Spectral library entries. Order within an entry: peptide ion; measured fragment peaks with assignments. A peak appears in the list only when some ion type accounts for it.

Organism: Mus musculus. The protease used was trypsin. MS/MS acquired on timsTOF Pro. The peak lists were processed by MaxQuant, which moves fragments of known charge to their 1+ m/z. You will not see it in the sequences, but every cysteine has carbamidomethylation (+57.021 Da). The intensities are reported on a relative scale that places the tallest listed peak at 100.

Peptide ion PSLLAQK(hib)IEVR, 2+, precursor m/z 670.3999
280.167 2 b3-H2O
298.173 2 b3
411.256 3 b4
516.308 4 y4
661.391 1 precursor-H2O++
730.446 6 y5
824.499 2 b7
858.505 8 y6
929.539 11 y7
1042.624 9 y8
1242.733 4 y10
1339.793 100 precursor
Match confidence: 0.90

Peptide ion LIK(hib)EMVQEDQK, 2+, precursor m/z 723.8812
441.306 13 b3
647.299 10 y5
667.330 5 y10++
800.456 4 b6
988.436 3 y8-H2O
989.428 4 y8-NH3
1006.449 14 y8
1057.557 3 b8
1220.579 16 y9
1446.747 100 precursor
Match confidence: 0.90